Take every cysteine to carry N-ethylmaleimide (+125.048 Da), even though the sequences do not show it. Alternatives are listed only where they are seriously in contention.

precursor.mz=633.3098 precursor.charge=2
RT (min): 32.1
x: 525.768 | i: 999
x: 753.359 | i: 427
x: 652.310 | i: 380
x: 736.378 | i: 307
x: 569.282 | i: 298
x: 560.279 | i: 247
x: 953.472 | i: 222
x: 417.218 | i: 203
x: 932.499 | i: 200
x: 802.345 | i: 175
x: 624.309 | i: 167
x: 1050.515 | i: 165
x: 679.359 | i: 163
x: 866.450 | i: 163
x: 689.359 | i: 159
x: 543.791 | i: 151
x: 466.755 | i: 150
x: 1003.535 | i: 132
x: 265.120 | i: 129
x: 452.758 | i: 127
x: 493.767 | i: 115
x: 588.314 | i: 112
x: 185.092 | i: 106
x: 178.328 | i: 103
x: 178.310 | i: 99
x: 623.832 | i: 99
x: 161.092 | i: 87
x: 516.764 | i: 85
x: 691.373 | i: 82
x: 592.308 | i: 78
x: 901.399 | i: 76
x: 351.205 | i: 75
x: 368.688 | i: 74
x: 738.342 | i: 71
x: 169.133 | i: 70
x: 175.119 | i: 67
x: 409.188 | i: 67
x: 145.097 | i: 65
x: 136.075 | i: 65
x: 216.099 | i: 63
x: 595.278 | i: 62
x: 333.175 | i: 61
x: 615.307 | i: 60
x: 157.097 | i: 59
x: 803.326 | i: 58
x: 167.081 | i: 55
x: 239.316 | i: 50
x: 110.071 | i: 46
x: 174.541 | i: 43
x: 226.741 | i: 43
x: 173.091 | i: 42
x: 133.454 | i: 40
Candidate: GASPSLTGSVSM(ox)R (high)
Calculated mass: 1264.6082 Da
Precursor error: -2.5 ppm
Intensity explained: 55%
Cleavages seen: 9 of 12
Species: Rhodotorula toruloides
Order taken from the database: G1-A2, S9-V10, S11-M12
Identified fragments:
m/z 175.119: y1
m/z 409.188: y3
m/z 595.278: y5
m/z 652.310: y6
m/z 753.359: y7
m/z 866.450: y8
m/z 953.472: y9
m/z 1050.515: y10
m/z 525.768: y10²⁺
m/z 569.282: y11²⁺
m/z 216.099: b3
m/z 588.314: y6-CH4SO
m/z 689.359: y7-CH4SO
m/z 493.767: y10-CH4SO²⁺
m/z 516.764: y10-H2O²⁺
m/z 560.279: y11-H2O²⁺
m/z 624.309: prec-H2O²⁺
m/z 157.097: internal SP-CO
m/z 167.081: internal SP-H2O
m/z 185.092: internal SP

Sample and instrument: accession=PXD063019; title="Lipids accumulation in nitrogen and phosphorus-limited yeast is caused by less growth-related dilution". Species in the dataset: Yarrowia lipolytica and Rhodotorula toruloides. Experimental condition: strain: IFO0880; material: cells; method: label-free data-dependent acquisition, Orbitrap Fusion Lumos. The sample was digested using trypsin. For these spectra the fragmentation method was HCD.